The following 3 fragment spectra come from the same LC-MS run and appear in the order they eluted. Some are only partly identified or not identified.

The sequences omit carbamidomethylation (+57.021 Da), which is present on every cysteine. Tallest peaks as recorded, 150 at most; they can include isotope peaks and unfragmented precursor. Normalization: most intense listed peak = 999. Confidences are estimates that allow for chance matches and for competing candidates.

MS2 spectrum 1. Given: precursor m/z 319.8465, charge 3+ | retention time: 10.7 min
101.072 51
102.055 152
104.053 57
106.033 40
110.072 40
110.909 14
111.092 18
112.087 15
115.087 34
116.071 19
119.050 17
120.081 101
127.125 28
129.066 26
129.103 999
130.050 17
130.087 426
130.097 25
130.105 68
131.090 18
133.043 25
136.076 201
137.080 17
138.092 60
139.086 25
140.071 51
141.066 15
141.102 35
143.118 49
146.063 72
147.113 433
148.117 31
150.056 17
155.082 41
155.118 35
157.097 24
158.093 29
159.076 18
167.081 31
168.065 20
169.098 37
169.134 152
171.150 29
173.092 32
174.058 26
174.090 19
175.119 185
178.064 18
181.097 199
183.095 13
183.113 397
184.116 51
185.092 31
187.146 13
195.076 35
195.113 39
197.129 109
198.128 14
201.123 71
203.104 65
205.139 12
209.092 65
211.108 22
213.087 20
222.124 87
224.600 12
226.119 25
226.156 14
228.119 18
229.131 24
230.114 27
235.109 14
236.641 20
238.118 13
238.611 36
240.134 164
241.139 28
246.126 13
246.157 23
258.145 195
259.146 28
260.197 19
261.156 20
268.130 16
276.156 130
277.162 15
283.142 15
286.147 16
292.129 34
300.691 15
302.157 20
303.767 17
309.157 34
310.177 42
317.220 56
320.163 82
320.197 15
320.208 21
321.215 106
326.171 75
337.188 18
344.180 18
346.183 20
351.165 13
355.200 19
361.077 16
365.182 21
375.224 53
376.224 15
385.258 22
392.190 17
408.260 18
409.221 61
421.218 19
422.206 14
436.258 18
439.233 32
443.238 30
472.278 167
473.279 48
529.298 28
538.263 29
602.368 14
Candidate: EVEKPVEK 0.90
PTMs: none; Mass error: -0.2 ppm; Bonds covered: 5 of 7; Protein: Stretchin-Mlck, isoform R (Strn-Mlck, A1ZA73)
Ions assigned: a1 at 102.055, y1-H2O at 129.103, y1-NH3 at 130.087, y1-NH3 iso1 at 131.090, y1 at 147.113, y1 iso1 at 148.117, a2 at 201.123, b2-H2O at 211.108, y4++ at 236.641, y2-H2O at 258.145, y2-H2O iso1 at 259.146, y2 at 276.156, y2 iso1 at 277.162, y5++ at 300.691, int(PVE) at 326.171, int(EKP-H2O) at 337.188, int(EKP) at 355.200, y3 at 375.224, y3 iso1 at 376.224, y4 at 472.278, y4 iso1 at 473.279

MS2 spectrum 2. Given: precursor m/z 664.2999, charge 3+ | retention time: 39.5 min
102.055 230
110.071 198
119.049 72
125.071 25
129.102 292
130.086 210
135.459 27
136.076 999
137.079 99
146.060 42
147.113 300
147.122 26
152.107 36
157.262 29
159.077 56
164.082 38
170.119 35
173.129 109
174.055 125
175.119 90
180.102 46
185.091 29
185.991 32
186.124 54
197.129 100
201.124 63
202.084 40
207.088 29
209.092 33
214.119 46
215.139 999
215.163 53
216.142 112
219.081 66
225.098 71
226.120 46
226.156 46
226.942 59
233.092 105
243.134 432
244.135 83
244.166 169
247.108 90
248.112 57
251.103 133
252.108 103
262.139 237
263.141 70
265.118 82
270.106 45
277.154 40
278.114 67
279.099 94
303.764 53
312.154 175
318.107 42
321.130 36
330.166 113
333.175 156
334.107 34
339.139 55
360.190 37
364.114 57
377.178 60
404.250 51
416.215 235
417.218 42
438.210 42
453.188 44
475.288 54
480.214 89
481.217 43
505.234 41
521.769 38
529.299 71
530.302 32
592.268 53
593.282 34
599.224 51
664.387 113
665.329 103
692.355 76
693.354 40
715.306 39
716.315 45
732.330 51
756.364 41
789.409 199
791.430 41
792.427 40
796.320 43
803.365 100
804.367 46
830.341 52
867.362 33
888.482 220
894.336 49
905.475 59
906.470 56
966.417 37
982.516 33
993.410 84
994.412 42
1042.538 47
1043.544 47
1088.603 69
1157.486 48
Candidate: none found

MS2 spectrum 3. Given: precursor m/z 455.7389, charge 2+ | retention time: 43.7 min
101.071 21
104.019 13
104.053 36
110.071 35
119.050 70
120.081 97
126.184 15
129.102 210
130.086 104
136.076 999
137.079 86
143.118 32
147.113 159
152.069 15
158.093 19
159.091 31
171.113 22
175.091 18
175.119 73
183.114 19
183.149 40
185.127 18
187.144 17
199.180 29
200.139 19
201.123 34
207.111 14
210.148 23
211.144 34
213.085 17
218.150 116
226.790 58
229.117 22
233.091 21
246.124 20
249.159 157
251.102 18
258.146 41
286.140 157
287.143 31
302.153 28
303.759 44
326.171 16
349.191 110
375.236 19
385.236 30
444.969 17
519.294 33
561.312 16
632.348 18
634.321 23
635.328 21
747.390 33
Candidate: YLDGIMAK 0.80
Ions assigned: Imm-M at 104.053, y1-H2O at 129.102, y1-NH3 at 130.086, Imm-Y at 136.076, Imm-Y iso1 at 137.079, int(GI-CO) at 143.118, y1 at 147.113, int(GI) at 171.113, y2-H2O at 200.139, y2-NH3 at 201.123, y2 at 218.150, int(LD) at 229.117, a2 at 249.159, int(LDG) at 286.140, int(LDG) iso1 at 287.143, int(GIM) at 302.153, y3 at 349.191, y5 at 519.294, y6 at 634.321

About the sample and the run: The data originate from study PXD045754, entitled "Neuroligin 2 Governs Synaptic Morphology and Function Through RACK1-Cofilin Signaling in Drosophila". The sample under study is from Drosophila melanogaster. The study asks how Drosophila Neuroligin 2 (DNlg2) controls F-actin assembly at the neuromuscular junction. Mass spectrometry was used to find DNlg2-interacting proteins. One experiment used GFP-Trap pull-down of EGFP-tagged DNlg2 against a GFP-only control. The other used GST pull-downs of the extracellular and intracellular DNlg2 fragments incubated with adult fly head lysate. Conditions of this sample: extract: affinity pull-down. The proteins were cleaved with trypsin. Instrument used: Q Exactive. Fragmentation used: HCD.